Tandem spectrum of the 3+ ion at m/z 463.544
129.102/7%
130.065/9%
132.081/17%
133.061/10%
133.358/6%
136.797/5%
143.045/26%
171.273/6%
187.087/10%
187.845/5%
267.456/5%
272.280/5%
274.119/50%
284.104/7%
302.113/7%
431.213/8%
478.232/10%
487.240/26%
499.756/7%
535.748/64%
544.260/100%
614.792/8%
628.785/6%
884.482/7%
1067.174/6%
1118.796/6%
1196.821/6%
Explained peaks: 544.26 is y9++, 535.75 is y9-NH3++, 274.12 is a2, 133.06 is y1, 431.21 is y7++, 284.10 is b2-H2O, 302.11 is b2, 628.79 is b10++
Interpretation: DWPERERSAEN (0.90)
Modified residues: none; Molecular formula: C57H85N19O22; Theoretical neutral mass: 1387.6117 Da; Cleavages seen: 3 of 10; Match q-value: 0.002; Protein: Protein purity of essence (LOC113494523, A0A7E5VK81); Position in protein: 3396-3406; Species: Trichoplusia ni; Neutral mass: 1387.610 Da

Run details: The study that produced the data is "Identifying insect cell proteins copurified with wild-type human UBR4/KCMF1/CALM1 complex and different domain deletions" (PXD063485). Sample: Trichoplusia ni. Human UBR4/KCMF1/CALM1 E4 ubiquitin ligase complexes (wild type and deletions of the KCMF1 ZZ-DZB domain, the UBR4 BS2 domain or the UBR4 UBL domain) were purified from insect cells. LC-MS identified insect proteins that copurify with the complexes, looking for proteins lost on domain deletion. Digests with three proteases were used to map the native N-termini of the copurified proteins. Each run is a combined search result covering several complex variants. Sample conditions: strain: High Five cells; material: purified recombinant human UBR4/KCMF1/CALM1 complex with copurified insect proteins; extract: HisTrap affinity and size-exclusion purification. Peptides were produced with Asp-N as the protease. Measured on Orbitrap Exploris 480 (HCD).